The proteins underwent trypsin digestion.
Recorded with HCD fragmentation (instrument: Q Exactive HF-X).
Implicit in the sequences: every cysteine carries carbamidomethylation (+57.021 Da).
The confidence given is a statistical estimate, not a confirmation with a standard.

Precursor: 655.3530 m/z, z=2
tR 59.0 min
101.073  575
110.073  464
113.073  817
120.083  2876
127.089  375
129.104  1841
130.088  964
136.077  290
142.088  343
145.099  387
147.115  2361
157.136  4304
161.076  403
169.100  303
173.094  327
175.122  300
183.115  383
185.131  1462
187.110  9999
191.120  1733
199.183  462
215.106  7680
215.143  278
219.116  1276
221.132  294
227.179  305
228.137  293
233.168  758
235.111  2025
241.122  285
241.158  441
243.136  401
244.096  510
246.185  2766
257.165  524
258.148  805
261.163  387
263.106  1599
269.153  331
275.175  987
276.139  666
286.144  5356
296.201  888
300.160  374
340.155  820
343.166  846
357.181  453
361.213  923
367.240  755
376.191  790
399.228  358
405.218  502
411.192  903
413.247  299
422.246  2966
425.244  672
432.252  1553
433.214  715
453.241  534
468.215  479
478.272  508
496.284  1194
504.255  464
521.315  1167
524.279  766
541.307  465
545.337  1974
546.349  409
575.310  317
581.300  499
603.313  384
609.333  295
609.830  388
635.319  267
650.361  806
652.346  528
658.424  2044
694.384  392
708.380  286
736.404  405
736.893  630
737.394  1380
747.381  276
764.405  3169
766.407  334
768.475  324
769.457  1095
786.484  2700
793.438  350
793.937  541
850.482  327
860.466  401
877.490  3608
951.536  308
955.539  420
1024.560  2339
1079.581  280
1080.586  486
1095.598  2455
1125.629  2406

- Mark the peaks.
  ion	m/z
imm(Q)	101.073
imm(F)	120.083
y_1-H2O	129.104
y_1-NH3	130.088
y_1	147.115
a_2	187.110
internal AF-CO	191.120
b_2	215.106
internal AF	219.116
internal LN	228.137
internal FL-CO	233.168
internal NE	244.096
y_2-H2O	257.165
a_3	258.148
internal FL	261.163
y_2	275.175
internal FQ	276.139
b_3	286.144
internal NEV	343.166
internal LNE	357.181
internal EVF	376.191
y_3-NH3	405.218
y_3	422.246
b_4	433.214
internal FLNE	504.255
y_4	521.315
y_5	650.361
y_6-NH3	747.381
y_6	764.405
y_7-NH3	860.466
y_7	877.490
y_8	1024.560
y_9	1095.598

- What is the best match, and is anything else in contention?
  * DVAFLNEVFQK, probability 99%

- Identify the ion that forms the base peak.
  The m/z 187.110 peak is a_2, meaning the first 2 residues (DV), charge 1+, minus CO.

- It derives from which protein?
  UDP-glucose 4-epimerase (galE, A0A7Z8CZ28, Carnobacterium divergens), residues 54 to 64.

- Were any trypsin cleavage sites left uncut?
  No.

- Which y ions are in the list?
  y1, y2, y3, y4, y5, y6, y7, y8 and y9.